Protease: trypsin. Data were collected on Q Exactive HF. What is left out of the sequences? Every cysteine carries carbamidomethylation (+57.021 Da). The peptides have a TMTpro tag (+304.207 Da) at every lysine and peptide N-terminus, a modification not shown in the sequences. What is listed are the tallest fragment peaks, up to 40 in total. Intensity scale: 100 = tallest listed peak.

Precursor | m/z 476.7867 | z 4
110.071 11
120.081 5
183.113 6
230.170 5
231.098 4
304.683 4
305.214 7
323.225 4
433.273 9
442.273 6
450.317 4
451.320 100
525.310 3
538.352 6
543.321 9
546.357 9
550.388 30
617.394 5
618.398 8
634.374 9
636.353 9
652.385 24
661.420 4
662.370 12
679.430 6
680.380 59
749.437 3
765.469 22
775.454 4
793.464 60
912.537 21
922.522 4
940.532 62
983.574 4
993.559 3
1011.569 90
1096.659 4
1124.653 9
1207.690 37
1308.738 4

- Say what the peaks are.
  y1 = 451.320; y2 = 550.388; y3 = 679.430; b1 = 442.273; b2 = 543.321; b3 = 680.380; b4 = 793.464; b5 = 940.532; b6 = 1011.569; b7 = 1124.653; y3-H2O = 661.420; b2-H2O = 525.310; b3-H2O = 662.370; b4-H2O = 775.454; b5-H2O = 922.522; b6-H2O = 993.559; b8-H2O = 1207.690; a3 = 652.385; a4 = 765.469; a5 = 912.537; a6 = 983.574; a7 = 1096.659; int. TE = 231.098; immonium H = 110.071; immonium F = 120.081; tag ion = 305.214

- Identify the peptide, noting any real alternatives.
  HTHLFALTEVK 0.99

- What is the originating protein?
  T-kininogen 2 (P08932), residues 172 to 182; it is shared, with other genes numbering 1.

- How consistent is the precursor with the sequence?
  The calculated value is m/z 476.7867, and the resulting error is 0.0 ppm.